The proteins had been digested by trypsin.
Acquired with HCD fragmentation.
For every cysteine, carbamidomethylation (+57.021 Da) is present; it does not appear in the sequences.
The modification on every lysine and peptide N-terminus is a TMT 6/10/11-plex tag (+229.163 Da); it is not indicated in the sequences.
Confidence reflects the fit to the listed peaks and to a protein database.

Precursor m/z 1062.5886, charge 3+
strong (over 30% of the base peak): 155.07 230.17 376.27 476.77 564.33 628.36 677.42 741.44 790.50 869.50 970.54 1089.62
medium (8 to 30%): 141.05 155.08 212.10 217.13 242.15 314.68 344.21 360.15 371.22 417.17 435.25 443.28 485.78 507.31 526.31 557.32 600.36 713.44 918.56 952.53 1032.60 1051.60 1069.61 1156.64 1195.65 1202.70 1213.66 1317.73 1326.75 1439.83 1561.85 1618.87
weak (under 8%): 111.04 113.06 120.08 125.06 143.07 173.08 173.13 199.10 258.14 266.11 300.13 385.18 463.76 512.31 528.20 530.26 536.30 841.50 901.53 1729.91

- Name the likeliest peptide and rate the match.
  1. NVNAIQTVSGILQGPFDLGNQLLGMK (high)

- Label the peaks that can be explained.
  {"y1": 376.27, "y2": 507.31, "y3": 564.33, "y4": 677.42, "y5": 790.50, "y6": 918.56, "y7": 1032.60, "y8": 1089.62, "y9": 1202.70, "y10": 1317.73, "y12": 1561.85, "y13": 1618.87, "b1": 344.21, "b2": 443.28, "b3": 557.32, "b4": 628.36, "b5": 741.44, "b6": 869.50, "b7": 970.54, "b8": 1069.61, "b9": 1156.64, "b10": 1213.66, "b11": 1326.75, "b12": 1439.83, "y6-NH3": 901.53, "y14-NH3": 1729.91, "b7-H2O": 952.53, "b8-H2O": 1051.60, "b10-H2O": 1195.65, "a4": 600.36, "a5": 713.44, "a6": 841.50, "int GP": 155.08, "int IQ": 242.15, "int SGI": 258.14, "int GNQ": 300.13, "int PFD": 360.15, "int SGIL": 371.22, "int GPFD": 417.17, "int PFDLG": 530.26, "imm. F": 120.08, "tag ion": 230.17}

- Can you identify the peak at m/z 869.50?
  Assignment for m/z 869.50: b6, i.e. the first 6 residues (NVNAIQ), charge 1+.

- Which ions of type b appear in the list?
  b1, b2, b3, b4, b5, b6, b7, b8, b9, b10, b11 and b12.

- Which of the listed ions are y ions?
  y1, y2, y3, y4, y5, y6, y7, y8, y9, y10, y12 and y13.